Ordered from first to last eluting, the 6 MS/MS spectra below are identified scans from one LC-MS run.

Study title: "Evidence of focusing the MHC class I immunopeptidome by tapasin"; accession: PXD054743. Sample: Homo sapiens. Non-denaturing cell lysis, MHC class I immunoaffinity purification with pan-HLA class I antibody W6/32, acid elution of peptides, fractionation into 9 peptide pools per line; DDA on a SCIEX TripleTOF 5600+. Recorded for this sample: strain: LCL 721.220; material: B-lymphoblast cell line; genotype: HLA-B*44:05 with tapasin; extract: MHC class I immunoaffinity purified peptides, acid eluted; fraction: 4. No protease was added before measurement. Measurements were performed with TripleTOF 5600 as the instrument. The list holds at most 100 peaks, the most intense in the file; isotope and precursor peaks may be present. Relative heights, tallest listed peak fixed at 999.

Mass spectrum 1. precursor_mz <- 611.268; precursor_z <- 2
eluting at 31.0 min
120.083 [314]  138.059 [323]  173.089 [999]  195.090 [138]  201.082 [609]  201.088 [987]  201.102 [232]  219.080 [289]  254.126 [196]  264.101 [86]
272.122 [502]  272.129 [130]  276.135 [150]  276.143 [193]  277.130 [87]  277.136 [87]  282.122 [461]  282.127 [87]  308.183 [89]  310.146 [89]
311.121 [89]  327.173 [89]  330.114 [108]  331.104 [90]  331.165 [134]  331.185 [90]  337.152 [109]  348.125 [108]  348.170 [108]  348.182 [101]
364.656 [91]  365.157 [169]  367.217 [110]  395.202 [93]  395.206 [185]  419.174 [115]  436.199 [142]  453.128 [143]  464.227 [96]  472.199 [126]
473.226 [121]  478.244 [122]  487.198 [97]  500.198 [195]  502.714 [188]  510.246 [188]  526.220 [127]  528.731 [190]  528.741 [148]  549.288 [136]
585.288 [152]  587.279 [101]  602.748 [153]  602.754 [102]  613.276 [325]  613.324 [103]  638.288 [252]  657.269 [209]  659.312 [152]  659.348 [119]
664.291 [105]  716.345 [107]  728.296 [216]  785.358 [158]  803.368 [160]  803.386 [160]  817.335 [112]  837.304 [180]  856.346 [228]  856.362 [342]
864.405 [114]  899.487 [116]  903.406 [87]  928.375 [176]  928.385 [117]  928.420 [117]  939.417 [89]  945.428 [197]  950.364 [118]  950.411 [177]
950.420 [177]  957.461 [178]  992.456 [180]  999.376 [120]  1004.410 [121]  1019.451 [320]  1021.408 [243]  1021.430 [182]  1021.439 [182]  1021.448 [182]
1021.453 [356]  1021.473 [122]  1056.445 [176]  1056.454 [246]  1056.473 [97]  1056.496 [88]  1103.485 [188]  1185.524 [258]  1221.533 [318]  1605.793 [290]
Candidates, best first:
1. AEAM(ox)SGHIDQF: near certain
Monoisotopic mass: 1220.5132 Da | Share of listed intensity explained: 31% | Residues the ladder does not order: A1-E2, H7-D9
Assigned peaks: y5 (659.312) | y6 (716.345) | y7 (803.368) | y8 (950.411) | y9 (1021.439) | b2 (201.088) | b3 (272.122) | b9 (928.385) | b10 (1056.445) | b10++ (528.731) | y2-H2O (276.135) | y7-H2O (785.358) | y9-NH3 (1004.410) | y9-NH3++ (502.714) | a2 (173.089) | p-NH3++ (602.748) | int. SGH (282.122) | int. EAM(ox)-H2O (330.114) | int. EAM(ox) (348.125) | int. SGHI (395.206) | F immonium (120.083)

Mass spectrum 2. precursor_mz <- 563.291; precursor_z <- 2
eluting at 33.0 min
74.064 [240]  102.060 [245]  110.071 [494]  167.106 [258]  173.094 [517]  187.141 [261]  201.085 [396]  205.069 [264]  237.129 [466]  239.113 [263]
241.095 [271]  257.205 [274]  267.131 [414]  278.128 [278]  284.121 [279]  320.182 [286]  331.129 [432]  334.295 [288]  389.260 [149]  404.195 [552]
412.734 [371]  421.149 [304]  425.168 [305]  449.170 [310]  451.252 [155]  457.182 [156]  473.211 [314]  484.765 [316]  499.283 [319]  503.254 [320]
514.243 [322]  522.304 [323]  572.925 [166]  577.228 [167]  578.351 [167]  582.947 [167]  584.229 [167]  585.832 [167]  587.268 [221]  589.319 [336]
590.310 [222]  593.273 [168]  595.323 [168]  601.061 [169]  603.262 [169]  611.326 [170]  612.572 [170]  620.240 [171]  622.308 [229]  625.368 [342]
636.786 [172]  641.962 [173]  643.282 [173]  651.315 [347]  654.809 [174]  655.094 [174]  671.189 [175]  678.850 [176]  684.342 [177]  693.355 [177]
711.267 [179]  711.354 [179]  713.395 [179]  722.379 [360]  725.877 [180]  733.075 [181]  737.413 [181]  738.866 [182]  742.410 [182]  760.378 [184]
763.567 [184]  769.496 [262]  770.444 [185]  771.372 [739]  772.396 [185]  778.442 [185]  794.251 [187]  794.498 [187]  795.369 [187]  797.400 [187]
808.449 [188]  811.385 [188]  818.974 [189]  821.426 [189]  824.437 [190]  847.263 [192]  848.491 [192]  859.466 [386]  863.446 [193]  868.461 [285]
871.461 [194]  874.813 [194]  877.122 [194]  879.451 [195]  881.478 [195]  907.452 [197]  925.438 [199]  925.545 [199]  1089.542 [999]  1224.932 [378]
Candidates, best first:
1. AETLAHVHTF: near certain
Monoisotopic mass: 1124.5615 Da | Share of listed intensity explained: 16% | Residues the ladder does not order: A1-E2, A5-H6, T9-F10
Assigned peaks: y2 (267.131) | y3 (404.195) | y4 (503.254) | y6 (711.354) | y7 (824.437) | b2 (201.085) | b7 (722.379) | y5-H2O (622.308) | y6-H2O (693.355) | b3-H2O (284.121) | a2 (173.094) | H immonium (110.071)

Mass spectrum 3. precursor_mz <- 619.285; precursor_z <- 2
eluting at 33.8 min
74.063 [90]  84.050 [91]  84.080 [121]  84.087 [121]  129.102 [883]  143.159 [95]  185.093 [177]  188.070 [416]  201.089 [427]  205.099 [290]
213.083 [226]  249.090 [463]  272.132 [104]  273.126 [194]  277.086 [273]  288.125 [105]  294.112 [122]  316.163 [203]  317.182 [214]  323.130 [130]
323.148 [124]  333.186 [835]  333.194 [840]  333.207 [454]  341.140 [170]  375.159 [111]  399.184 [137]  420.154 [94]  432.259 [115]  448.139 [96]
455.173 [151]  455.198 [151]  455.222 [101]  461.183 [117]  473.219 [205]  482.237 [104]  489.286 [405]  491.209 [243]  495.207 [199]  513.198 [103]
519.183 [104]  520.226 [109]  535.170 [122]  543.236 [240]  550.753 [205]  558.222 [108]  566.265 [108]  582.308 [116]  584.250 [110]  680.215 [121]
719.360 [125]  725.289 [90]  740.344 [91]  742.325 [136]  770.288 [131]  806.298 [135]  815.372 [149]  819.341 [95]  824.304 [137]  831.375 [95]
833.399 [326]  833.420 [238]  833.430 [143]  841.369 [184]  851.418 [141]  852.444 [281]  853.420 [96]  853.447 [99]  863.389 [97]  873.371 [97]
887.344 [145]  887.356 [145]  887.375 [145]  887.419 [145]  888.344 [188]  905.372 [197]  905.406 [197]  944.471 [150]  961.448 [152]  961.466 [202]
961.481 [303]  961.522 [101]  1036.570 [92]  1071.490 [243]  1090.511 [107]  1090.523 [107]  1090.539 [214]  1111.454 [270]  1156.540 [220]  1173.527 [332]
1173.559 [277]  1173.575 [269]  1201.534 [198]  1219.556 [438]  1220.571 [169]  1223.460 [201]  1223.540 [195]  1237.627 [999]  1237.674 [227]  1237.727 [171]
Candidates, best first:
1. M(ox)EQNTEGVKW: near certain
Monoisotopic mass: 1236.5445 Da | Share of listed intensity explained: 22% | Residues the ladder does not order: T5-E6
Assigned peaks: y1 (205.099) | y2 (333.194) | y3 (432.259) | y4 (489.286) | y6 (719.360) | y7 (833.420) | y8 (961.481) | y9 (1090.511) | b2 (277.086) | b4 (519.183) | b7 (806.298) | b8 (905.372) | y2-NH3 (316.163) | b8-CH4SO (841.369) | b8-H2O (887.356) | b8-NH3 (888.344) | a2 (249.090) | K-NH3 immonium (84.080)

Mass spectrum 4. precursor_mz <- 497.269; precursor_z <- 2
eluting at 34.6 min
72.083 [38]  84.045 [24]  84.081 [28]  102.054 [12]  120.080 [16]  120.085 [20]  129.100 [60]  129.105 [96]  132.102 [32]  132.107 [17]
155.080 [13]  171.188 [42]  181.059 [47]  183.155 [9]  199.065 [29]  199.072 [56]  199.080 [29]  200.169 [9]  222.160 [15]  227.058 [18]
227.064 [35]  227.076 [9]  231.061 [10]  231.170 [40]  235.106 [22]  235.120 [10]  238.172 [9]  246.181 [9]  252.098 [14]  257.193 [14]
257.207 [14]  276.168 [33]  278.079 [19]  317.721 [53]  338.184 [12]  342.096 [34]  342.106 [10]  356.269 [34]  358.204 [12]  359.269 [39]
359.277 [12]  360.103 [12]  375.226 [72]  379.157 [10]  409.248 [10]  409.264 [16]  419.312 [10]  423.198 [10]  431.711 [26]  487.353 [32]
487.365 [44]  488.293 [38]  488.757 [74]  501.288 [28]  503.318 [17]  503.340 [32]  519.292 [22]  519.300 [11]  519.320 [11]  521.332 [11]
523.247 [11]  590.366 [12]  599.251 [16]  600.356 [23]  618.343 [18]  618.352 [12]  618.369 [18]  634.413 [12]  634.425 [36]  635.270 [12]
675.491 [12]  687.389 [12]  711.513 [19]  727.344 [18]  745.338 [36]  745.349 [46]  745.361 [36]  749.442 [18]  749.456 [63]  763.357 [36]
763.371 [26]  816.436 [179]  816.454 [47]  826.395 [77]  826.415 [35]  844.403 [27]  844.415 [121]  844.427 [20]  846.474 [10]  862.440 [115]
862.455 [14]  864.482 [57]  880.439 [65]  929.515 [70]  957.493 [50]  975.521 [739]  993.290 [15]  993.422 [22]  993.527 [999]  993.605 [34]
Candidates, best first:
1. EDDFKKVL: near certain
Monoisotopic mass: 992.5179 Da | Share of listed intensity explained: 45% | Residues the ladder does not order: none
Assigned peaks: y1 (132.102) | y2 (231.170) | y3 (359.269) | y4 (487.365) | y5 (634.425) | y5++ (317.721) | y6 (749.456) | y6++ (375.226) | y7 (864.482) | b3 (360.103) | b5 (635.270) | b6 (763.357) | b7 (862.440) | b7++ (431.711) | y7-H2O (846.474) | b2-H2O (227.064) | b3-H2O (342.096) | b6-H2O (745.349) | b7-H2O (844.415) | b7-NH3++ (423.198) | a1 (102.054) | p-NH3++ (488.757) | p (993.527) | int. DFKK (519.292) | V immonium (72.083) | E-H2O immonium (84.045) | K-NH3 immonium (84.081) | F immonium (120.080)

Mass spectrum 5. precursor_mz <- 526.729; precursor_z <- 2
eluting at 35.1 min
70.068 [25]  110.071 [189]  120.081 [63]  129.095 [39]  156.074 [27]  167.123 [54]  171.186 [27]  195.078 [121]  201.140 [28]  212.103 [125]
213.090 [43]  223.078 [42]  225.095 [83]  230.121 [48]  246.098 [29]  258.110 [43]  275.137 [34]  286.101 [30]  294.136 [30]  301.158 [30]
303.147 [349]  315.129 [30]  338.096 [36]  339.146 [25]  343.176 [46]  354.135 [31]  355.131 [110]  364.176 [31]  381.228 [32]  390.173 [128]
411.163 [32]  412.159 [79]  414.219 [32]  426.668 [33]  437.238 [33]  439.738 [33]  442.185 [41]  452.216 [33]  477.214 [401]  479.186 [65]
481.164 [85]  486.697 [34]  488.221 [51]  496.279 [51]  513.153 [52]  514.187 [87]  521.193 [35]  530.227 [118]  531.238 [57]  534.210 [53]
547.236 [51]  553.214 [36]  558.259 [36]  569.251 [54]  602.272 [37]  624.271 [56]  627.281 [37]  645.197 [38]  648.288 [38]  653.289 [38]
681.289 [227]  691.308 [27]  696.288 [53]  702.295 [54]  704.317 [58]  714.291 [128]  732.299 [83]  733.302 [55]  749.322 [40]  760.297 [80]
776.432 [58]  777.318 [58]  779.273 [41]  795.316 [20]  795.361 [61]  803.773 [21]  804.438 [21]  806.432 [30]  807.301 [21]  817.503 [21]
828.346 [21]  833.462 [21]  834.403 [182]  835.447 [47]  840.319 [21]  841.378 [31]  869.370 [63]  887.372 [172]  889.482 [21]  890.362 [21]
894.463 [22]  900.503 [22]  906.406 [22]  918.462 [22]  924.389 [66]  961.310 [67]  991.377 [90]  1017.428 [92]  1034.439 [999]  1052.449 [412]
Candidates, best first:
1. QENGFSSHF: near certain
Monoisotopic mass: 1051.4359 Da | Share of listed intensity explained: 36% | Residues the ladder does not order: none
Assigned peaks: y2 (303.147) | y3 (390.173) | y4 (477.214) | y5 (624.271) | y6 (681.289) | y7 (795.361) | y8 (924.389) | b2 (258.110) | b8 (887.372) | y7-H2O (777.318) | b3-H2O (354.135) | b3-NH3 (355.131) | b4-H2O (411.163) | b7-H2O (732.299) | b8-H2O (869.370) | p (1052.449) | H immonium (110.071) | F immonium (120.081) | b7-H2O M+1 (733.302)

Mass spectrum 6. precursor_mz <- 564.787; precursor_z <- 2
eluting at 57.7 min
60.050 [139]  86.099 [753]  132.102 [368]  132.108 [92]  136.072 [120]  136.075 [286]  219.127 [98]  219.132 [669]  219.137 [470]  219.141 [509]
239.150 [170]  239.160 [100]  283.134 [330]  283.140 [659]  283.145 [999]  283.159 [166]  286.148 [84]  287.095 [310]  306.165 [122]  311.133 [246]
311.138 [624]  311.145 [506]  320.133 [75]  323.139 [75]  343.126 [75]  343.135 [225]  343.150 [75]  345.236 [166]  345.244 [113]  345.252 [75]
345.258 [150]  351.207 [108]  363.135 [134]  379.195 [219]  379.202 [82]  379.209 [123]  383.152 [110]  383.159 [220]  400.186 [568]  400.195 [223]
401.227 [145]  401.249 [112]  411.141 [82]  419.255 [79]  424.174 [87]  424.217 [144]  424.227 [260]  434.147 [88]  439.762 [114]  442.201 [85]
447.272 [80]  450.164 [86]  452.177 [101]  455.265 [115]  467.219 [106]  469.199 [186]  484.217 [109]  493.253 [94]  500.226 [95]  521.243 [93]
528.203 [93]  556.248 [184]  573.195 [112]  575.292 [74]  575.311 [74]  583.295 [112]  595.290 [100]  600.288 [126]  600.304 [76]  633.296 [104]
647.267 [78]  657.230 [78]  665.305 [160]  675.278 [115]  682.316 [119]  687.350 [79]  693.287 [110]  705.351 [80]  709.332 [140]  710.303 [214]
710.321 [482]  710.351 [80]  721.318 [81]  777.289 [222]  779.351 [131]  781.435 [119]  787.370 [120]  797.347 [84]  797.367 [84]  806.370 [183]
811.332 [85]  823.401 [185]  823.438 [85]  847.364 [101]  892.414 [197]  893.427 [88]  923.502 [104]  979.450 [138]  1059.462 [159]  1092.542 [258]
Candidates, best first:
1. YFINGDISSL: near certain
Monoisotopic mass: 1127.5499 Da | Share of listed intensity explained: 35% | Residues the ladder does not order: Y1-F2, N4-G5
Assigned peaks: y1 (132.102) | y2 (219.132) | y3 (306.165) | y4 (419.255) | y7 (705.351) | b2 (311.138) | b3 (424.227) | b5 (595.290) | b6 (710.321) | b7 (823.401) | b4-NH3 (521.243) | b6-NH3 (693.287) | b7-NH3 (806.370) | b8-H2O (892.414) | b9-H2O (979.450) | a2 (283.145) | int. INGD (400.186) | L/I immonium (86.099) | Y immonium (136.075)